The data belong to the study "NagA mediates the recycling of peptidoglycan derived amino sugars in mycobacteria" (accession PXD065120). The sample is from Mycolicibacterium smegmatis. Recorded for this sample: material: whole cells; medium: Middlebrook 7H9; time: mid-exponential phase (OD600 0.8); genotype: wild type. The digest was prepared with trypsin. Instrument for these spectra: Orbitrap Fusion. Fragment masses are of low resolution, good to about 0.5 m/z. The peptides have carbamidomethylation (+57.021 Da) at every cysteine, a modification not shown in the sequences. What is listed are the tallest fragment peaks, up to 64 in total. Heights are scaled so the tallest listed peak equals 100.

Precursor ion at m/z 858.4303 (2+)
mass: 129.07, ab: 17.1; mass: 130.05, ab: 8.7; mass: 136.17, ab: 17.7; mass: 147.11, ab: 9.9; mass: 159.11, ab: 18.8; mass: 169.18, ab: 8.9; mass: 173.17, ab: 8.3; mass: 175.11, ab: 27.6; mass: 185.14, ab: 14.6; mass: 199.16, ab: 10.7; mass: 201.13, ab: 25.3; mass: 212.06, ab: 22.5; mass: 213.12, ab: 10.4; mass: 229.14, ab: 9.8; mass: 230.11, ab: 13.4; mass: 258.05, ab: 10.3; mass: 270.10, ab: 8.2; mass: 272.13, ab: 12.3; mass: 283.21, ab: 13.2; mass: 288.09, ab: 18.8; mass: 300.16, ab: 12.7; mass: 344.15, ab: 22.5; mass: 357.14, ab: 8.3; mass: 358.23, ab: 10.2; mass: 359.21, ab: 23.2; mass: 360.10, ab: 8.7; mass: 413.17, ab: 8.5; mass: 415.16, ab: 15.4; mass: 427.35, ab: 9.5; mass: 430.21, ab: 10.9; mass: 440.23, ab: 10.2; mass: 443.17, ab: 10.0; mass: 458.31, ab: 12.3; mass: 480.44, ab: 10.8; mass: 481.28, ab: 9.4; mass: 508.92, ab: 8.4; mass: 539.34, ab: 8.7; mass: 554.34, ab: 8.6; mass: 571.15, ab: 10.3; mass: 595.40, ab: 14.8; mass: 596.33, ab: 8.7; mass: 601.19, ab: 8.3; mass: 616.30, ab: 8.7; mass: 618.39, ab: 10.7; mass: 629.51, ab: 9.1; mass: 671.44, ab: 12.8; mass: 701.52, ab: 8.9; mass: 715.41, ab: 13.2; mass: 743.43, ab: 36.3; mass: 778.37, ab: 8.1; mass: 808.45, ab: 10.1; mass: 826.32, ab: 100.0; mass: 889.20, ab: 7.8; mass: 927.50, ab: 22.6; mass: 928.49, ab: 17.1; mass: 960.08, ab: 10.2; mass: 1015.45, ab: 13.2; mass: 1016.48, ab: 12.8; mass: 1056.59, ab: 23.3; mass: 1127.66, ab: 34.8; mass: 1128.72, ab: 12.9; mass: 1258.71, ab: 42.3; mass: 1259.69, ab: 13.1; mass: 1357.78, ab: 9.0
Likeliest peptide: ASAEVMAEAIGFHLNR (0.99)
Elemental formula: C74H118N22O23S
Calculated monoisotopic mass: 1714.8461 Da
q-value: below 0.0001
Source protein: 23s ribosomal RNA methyltransferase (MSMEG_5687, A0R432)
Protein's organism: Mycolicibacterium smegmatis
Observed mass: 1714.846 Da
Residues the ladder does not order: A1-S2, A9-I10, G11-F12, H13-N15
Fragment annotation: 159.11 is b2; 175.11 is y1; 212.06 is b3-H2O; 230.11 is b3; 272.13 is y2-NH3; 359.21 is b4; 430.21 is a5; 440.23 is b5-H2O; 458.31 is b5; 539.34 is y4; 743.43 is y6; 927.50 is y8; 928.49 is y8 isotope; 1056.59 is y9; 1127.66 is y10; 1128.72 is y10 isotope; 1258.71 is y11; 1259.69 is y11 isotope; 1357.78 is y12